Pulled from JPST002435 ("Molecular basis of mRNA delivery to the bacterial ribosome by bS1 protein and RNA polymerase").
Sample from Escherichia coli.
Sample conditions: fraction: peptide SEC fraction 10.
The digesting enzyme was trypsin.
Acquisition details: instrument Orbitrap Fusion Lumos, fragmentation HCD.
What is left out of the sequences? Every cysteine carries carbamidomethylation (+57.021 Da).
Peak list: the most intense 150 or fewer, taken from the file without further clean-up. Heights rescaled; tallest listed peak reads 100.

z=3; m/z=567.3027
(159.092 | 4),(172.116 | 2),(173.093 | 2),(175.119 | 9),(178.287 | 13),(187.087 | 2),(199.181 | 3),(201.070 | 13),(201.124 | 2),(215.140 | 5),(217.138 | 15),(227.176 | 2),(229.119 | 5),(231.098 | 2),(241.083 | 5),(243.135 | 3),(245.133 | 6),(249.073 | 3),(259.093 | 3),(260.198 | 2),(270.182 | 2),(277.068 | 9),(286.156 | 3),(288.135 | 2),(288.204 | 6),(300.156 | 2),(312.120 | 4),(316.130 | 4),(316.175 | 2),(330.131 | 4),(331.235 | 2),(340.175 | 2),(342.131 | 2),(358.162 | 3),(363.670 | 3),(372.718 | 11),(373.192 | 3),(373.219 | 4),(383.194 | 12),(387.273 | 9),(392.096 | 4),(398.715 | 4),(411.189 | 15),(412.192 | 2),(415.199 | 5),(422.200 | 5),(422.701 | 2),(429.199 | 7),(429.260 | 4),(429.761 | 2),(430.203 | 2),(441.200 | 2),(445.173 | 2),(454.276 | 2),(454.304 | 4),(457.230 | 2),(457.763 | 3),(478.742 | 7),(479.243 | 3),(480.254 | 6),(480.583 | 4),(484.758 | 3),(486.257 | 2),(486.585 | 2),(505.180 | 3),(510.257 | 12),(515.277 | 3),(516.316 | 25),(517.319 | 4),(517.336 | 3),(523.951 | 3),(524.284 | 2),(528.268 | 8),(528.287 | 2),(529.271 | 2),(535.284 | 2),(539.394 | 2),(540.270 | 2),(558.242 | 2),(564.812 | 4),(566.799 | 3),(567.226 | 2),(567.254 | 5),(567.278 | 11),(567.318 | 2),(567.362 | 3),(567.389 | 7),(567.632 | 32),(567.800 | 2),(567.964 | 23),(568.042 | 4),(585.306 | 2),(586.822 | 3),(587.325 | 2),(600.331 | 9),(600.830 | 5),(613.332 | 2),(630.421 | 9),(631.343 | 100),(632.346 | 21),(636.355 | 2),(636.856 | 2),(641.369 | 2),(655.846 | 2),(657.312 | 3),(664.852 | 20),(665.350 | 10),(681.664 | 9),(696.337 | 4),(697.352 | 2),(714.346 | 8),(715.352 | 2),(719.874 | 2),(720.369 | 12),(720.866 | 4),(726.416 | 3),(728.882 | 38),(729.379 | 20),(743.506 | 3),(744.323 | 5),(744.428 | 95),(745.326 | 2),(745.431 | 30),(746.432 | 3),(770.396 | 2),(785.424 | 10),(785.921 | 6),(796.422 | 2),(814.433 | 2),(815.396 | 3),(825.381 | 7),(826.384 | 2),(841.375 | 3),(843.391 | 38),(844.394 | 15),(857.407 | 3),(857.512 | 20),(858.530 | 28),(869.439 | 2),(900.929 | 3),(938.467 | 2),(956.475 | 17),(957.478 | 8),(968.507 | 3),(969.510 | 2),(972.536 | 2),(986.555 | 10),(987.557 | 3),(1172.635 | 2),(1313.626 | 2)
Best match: unidentified
Measured neutral mass: 1698.886 Da